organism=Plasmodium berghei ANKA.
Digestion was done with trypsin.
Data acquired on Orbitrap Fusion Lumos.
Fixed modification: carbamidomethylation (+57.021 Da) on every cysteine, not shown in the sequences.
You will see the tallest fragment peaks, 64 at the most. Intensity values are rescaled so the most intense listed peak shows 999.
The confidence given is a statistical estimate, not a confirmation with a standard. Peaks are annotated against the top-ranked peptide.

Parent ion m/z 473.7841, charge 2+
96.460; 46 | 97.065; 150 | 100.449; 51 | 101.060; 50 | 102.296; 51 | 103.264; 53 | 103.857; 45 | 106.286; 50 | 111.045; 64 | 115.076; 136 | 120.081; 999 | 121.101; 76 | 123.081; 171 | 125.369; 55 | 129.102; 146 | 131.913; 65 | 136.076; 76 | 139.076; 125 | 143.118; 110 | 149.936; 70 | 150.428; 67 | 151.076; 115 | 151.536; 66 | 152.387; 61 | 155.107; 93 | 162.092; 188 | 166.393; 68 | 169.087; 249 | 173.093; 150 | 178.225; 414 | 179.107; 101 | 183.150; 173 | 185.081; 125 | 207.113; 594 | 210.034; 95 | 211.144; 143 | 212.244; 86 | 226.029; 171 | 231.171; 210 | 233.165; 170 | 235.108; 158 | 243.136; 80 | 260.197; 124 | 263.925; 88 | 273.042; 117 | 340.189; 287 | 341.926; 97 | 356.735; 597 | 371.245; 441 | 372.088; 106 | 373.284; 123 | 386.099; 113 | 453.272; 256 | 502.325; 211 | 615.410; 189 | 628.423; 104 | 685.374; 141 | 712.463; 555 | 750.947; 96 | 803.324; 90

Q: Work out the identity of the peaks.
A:
260.197 → y2
373.284 → y3
502.325 → y4
615.410 → y5
712.463 → y6
356.735 → y6 2+
235.108 → b2
129.102 → y1-H2O
207.113 → a2
340.189 → PIE internal
453.272 → PIEI internal
120.081 → immonium F

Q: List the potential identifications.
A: FSPIEILK
Confidence: 0.99

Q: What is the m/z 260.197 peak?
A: The peak at m/z 260.197 comes from y2, that is, the last 2 residues (LK), charge 1+.

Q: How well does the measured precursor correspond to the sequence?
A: The theoretical m/z is 473.7840, which gives an error of +0.1 ppm.